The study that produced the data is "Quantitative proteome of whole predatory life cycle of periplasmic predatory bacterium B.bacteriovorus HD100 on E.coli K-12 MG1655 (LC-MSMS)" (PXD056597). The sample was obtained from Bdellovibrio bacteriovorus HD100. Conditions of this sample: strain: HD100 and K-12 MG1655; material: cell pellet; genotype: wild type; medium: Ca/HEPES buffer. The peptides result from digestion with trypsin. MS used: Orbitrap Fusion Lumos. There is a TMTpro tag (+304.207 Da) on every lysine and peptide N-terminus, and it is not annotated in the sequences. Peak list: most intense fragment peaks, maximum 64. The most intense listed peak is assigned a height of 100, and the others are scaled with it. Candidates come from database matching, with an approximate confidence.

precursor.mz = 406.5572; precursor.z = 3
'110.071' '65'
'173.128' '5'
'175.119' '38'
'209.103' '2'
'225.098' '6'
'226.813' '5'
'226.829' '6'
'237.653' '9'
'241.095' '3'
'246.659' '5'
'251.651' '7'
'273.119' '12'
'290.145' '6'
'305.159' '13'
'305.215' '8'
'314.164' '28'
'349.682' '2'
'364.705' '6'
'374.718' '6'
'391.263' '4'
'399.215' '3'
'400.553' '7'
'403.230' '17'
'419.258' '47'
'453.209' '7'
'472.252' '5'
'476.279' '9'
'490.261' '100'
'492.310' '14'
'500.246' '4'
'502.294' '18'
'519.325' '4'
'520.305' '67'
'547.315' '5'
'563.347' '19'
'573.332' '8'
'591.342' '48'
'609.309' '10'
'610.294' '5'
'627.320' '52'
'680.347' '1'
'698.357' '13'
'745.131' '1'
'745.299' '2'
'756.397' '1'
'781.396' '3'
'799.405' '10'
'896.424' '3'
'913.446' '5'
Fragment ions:
175.119: y1 +R
290.145: y2 +D
403.230: y3 +L
490.261: y4 +S
627.320: y5 +H
314.164: y5(2+)
698.357: y6 +A
349.682: y6(2+)
799.405: y7 +T
419.258: b1 +N
520.305: b2 +T
591.342: b3 +A
364.705: b4(2+) +H
273.119: y2-17
472.252: y4-18
609.309: y5-18
610.294: y5-17
305.159: y5-18(2+)
680.347: y6-18
781.396: y7-18
502.294: b2-18
573.332: b3-18
399.215: b5-18(2+)
391.263: a1
492.310: a2
563.347: a3
400.553: parent-18(3+)
209.103: internal-AH
225.098: internal-HS
453.209: internal-HSLD
110.071: immonium H
305.215: whole tag
Leading candidate: NTAHSLDR (secure)
Mods: only the fixed ones; Calculated monoisotopic mass: 1216.6485 Da; Mass error: +1.1 ppm; Matched intensity: 89%; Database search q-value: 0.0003; Taxon: Bdellovibrio bacteriovorus; Precursor neutral mass: 1216.650 Da